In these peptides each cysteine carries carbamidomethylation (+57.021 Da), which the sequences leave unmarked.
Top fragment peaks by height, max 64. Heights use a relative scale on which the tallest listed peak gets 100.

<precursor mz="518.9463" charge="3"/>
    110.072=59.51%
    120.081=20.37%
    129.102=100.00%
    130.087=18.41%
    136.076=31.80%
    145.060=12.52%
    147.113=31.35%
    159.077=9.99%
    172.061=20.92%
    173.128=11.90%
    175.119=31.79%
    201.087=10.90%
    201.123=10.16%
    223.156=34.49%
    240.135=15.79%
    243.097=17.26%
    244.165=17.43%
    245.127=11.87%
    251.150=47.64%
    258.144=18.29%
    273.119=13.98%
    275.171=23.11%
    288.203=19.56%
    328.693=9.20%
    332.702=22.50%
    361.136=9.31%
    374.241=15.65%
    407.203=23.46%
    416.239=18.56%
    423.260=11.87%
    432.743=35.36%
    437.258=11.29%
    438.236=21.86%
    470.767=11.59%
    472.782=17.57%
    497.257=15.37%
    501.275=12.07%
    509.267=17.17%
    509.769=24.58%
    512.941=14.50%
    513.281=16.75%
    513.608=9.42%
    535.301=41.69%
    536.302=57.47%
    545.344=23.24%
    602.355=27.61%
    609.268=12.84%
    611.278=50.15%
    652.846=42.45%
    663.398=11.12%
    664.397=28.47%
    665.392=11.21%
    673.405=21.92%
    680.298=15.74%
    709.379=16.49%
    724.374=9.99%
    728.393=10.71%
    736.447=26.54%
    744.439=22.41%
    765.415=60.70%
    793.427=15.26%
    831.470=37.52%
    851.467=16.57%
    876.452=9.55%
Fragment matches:
175.119  y1 +R
288.203  y2 +L
545.344  y4 +KE
673.405  y5 +Q
744.439  y6 +A
831.470  y7 +S
416.239  y7++
472.782  y8++ +I
652.846  y12++
709.379  y13++ +L
251.150  b2 +HL
611.278  b6
724.374  b7 +I
328.693  y5-NH3++
223.156  a2
512.941  p-H2O+++
361.136  internal STGD
110.072  imm. H
Peptide matches:
1. HLSTGDISAQKELR - confident
Intensity explained: 33%

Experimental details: Experimental condition: run type: standard. Fragmented using HCD. Material: synthetic peptides.